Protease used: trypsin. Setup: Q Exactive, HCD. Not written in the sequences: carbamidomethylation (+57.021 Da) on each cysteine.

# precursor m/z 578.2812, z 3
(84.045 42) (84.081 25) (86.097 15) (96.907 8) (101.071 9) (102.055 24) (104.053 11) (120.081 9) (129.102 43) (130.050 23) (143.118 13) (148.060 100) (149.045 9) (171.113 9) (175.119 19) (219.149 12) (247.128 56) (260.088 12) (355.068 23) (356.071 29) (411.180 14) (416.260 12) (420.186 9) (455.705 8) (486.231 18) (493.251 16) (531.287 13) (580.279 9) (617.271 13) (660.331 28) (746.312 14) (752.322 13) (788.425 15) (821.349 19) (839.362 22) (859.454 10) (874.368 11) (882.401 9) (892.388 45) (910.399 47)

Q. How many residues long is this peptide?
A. Length: 14 residues.

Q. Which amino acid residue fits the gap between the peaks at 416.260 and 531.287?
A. A difference of 115.027 is observed; it matches aspartate (D), residue mass 115.027.

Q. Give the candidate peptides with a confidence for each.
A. RAEEMEQAKEDLQR
Match probability: 99%
Alternative assignments: none in contention

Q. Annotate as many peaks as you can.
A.
84.05  immonium E-H2O
660.33  y5
84.08  immonium K-NH3
102.06  immonium E
175.12  y1
486.23  b4
788.43  y6
86.10  immonium L/I
746.31  b6
531.29  y4
617.27  b5
416.26  y3
104.05  immonium M
874.37  b7
859.45  y7
101.07  immonium Q

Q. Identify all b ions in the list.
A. b4, b5, b6 and b7.